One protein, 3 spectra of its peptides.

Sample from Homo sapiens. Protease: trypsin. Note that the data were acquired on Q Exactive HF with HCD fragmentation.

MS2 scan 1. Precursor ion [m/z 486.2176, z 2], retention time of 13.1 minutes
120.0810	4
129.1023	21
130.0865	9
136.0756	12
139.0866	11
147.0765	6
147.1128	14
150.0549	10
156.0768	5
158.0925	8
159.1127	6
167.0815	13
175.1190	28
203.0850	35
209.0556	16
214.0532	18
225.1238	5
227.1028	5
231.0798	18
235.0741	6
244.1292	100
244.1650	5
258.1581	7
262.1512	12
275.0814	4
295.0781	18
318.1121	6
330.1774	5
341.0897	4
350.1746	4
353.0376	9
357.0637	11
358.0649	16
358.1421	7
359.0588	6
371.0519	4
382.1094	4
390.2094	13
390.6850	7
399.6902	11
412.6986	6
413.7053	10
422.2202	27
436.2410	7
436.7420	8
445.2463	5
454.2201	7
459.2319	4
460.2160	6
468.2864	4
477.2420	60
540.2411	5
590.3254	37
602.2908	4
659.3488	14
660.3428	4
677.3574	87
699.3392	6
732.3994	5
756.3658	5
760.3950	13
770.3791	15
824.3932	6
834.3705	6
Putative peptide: M[Oxidation]M[Oxidation]SLSQSR
Estimated probability: 0.99
Matched peaks: 175.1190 y1; 262.1512 y2; 390.2094 y3; 477.2420 y4; 590.3254 y5; 677.3574 y6; 824.3932 y7; 412.6986 y7^2; 295.0781 b2; 382.1094 b3; 158.0925 y1-NH3; 459.2319 y4-H2O; 460.2160 y4-NH3; 659.3488 y6-H2O; 330.1774 y6-H2O^2; 760.3950 y7-CH4SO; 231.0798 b2-CH4SO; 318.1121 b3-CH4SO; 454.2201 precursor-CH4SO^2
Probable second peptide in the scan: C[Carbamidomethyl]GGPGDASPR (2+, m/z 487.21): 275.0814 b3; 602.2908 y6; 699.3392 y7; 756.3658 y8

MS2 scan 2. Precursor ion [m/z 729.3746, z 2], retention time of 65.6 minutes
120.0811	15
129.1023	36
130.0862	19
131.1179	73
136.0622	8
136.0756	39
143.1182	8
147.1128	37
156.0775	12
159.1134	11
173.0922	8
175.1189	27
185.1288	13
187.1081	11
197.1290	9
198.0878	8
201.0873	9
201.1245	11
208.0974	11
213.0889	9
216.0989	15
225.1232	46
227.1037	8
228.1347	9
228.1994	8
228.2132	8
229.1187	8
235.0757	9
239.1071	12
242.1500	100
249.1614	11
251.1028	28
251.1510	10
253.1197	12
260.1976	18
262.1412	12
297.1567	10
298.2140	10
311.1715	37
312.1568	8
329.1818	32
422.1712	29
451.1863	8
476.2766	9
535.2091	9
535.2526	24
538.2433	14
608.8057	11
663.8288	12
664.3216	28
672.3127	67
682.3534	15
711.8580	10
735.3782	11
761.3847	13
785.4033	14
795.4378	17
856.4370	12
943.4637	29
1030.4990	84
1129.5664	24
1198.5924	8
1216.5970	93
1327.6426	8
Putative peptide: LQSVSSAIHLC[Carbamidomethyl]DK
Estimated probability: 0.99
Matched peaks: 147.1128 y1; 262.1412 y2; 422.1712 y3; 535.2526 y4; 672.3127 y5; 785.4033 y6; 856.4370 y7; 943.4637 y8; 1030.4990 y9; 1129.5664 y10; 1216.5970 y11; 608.8057 y11^2; 242.1500 b2; 329.1818 b3; 129.1023 y1-H2O; 130.0862 y1-NH3; 1198.5924 y11-H2O; 1327.6426 y12-NH3; 663.8288 y12-H2O^2; 664.3216 y12-NH3^2; 225.1232 b2-NH3; 311.1715 b3-H2O; 312.1568 b3-NH3; 159.1134 int. SV-CO; 185.1288 int. AI; 187.1081 int. SV; 198.0878 int. QS-H2O; 216.0989 int. QS; 251.1510 int. IH

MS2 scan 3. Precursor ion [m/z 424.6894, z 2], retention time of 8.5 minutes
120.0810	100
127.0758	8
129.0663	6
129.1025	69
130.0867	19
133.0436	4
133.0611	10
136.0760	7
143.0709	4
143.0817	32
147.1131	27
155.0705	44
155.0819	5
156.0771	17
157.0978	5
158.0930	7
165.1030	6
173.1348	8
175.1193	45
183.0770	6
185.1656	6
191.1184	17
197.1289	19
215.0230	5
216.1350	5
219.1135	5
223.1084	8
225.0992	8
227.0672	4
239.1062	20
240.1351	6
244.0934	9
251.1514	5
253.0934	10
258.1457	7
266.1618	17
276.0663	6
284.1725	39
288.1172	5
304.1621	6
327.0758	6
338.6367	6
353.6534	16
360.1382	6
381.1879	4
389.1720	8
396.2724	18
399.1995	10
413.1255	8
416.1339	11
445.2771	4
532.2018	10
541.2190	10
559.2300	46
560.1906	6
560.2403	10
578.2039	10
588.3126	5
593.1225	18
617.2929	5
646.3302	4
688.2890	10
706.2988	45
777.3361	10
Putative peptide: AAFC[Carbamidomethyl]DHK
Estimated probability: 0.99
Matched peaks: 147.1131 y1; 284.1725 y2; 399.1995 y3; 559.2300 y4; 706.2988 y5; 353.6534 y5^2; 777.3361 y6; 389.1720 y6^2; 143.0817 b2; 129.1025 y1-H2O; 130.0867 y1-NH3; 266.1618 y2-H2O; 381.1879 y3-H2O; 541.2190 y4-H2O; 688.2890 y5-H2O; 191.1184 int. AF-CO; 219.1135 int. AF; 225.0992 int. DH-CO; 253.0934 int. DH; 276.0663 int. C[Carbamidomethyl]D; 413.1255 int. C[Carbamidomethyl]DH; 560.1906 int. FC[Carbamidomethyl]DH; 120.0810 immonium F; 133.0436 immonium C(cam)

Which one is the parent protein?
Receptor-interacting serine/threonine-protein kinase 2 (RIPK2, O43353).

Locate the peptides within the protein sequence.
MMSLSQSR (172-179), LQSVSSAIHLCDK (314-326), AAFCDHK (404-410).

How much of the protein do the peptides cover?
28 of its 540 residues (5%).